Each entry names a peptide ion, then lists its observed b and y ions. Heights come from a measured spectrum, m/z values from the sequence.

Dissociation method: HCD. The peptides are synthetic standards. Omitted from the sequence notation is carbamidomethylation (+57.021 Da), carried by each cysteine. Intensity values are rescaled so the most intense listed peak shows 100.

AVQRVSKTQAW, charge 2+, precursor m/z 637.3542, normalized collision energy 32
171.113	26	b2
205.097	46	y1
276.134	36	y2
404.193	12	y3
435.761	14	b8^2
455.272	35	b4
499.791	46	b9^2
535.309	58	b10^2
552.301	15	y9^2
554.341	32	b5
641.373	68	b6
720.367	11	y6
769.468	100	b7
870.516	24	b8
975.537	10	y8
998.574	30	b9
1069.611	13	b10
1103.596	18	y9

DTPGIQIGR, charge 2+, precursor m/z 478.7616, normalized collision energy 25
175.119	1	y1
217.082	5	b2
232.140	1	y2
293.687	1	y5^2
314.135	1	b3
345.224	2	y3
370.724	100	y7^2
421.248	1	y8^2
473.283	6	y4
484.240	1	b5
586.367	2	y5
612.299	1	b6
643.389	6	y6
725.383	1	b7
740.441	19	y7

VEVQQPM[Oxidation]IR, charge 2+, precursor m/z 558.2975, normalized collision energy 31
175.119	6	y1
229.118	100	b2
266.649	4	y4^2
288.203	3	y2
328.187	14	b3
394.708	5	y6^2
435.238	1	y3
444.242	5	y7^2
456.245	5	b4
532.291	92	y4
584.304	4	b5
660.350	58	y5
788.408	51	y6
887.477	46	y7
1016.519	7	y8

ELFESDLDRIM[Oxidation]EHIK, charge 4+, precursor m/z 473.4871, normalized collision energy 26
147.113	8	y1
243.134	15	b2
260.197	6	y2
390.202	1	b3
390.882	7	y9^3
397.256	3	y3
429.224	8	y10^3
458.234	25	y11^3
471.763	9	y7^2
501.249	3	y12^3
526.298	2	y4
529.277	51	y8^2
550.271	24	y13^3
585.819	51	y9^2
643.332	32	y10^2
673.334	1	y5
686.848	100	y11^2
751.369	26	y12^2

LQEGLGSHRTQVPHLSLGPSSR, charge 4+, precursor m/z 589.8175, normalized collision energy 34
175.119	22	y1
223.622	4	y4^2
242.150	57	b2
262.151	2	y2
371.193	5	b3
428.214	4	b4
436.234	3	b12^3
446.236	21	y4
477.262	12	y9^2
503.257	55	y5
514.271	2	b14^3
525.788	40	y10^2
557.973	3	y15^3
586.983	3	y16^3
598.320	3	b6
604.313	4	b11^2
605.991	21	y17^3
616.341	30	y6
643.685	7	y18^3
653.847	6	b12^2
662.692	47	y19^3
685.352	4	b7
689.875	3	y13^2
702.373	5	b13^2
703.373	100	y7
705.707	86	y20^3
748.393	16	y21^3
770.903	6	b14^2
816.457	47	y8
836.456	7	y15^2
908.482	16	y17^2
953.516	10	y9
993.535	4	y19^2
1050.569	21	y10

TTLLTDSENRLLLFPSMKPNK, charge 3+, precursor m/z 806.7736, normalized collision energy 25
131.081	2	y2^2
147.113	7	y1
203.103	19	b2
261.156	5	y2
316.187	20	b3
358.208	10	y3
401.218	28	y7^2
429.271	8	b4
474.752	11	y8^2
531.294	5	y9^2
566.286	16	b10^2
622.828	18	b11^2
645.345	6	b6
679.370	21	b12^2
704.376	11	y6
735.912	14	b13^2
801.429	100	y7
809.446	7	b14^2
887.488	20	y15^2
945.001	22	y16^2
948.497	20	y8
995.525	59	y17^2
1052.067	31	y18^2
1061.581	11	y9
1108.609	25	y19^2
1244.648	6	b11
1357.732	6	b12
1470.816	7	b13
1617.885	5	b14

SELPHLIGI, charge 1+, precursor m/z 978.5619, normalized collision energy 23
427.219	1	b4
552.350	2	y5
564.278	12	b5
649.403	48	y6
677.362	54	b6
762.487	14	y7
790.446	100	b7
847.467	15	b8

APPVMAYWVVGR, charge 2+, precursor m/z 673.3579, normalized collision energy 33
169.097	33	b2
175.119	6	y1
232.140	4	y2
266.150	11	b3
331.209	4	y3
365.218	6	b4
430.277	5	y4
496.259	8	b5
567.296	3	b6
589.313	10	y10^2
616.357	38	y5
637.839	71	y11^2
730.359	4	b7
779.420	13	y6
850.457	22	y7
981.497	30	y8
1080.566	14	y9
1177.619	100	y10

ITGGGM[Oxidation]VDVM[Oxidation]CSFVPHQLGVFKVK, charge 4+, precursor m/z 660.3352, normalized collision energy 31
147.113	7	y1
215.139	33	b2
246.181	14	y2
374.276	8	y3
521.345	8	y4
528.322	15	y9^2
533.239	21	b6
549.301	3	y14^3
576.848	100	y10^2
598.313	14	y15^3
626.382	19	y11^2
632.307	4	b7
677.434	17	y6
699.916	18	y12^2
743.432	26	y13^2
747.334	42	b8
790.519	16	y7
823.448	72	y14^2
842.417	9	y23^3
846.403	17	b9
896.966	37	y15^2
918.577	15	y8
946.500	15	y16^2
993.438	3	b10
1004.013	22	y17^2
1053.547	16	y18^2
1055.636	5	y9
1152.689	84	y10
1251.757	3	y11

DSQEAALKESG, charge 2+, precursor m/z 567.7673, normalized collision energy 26
163.071	49	y2
203.066	19	b2
292.114	12	y3
331.125	27	b3
338.187	2	y7^2
420.209	100	y4
422.214	3	b8^2
460.167	42	b4
466.738	30	y9^2
486.735	13	b9^2
510.254	5	y10^2
530.251	16	b10^2
531.205	25	b5
533.293	58	y5
602.242	39	b6
604.330	79	y6
675.367	100	y7
715.326	26	b7
804.410	78	y8
843.421	5	b8
932.468	9	y9
972.463	38	b9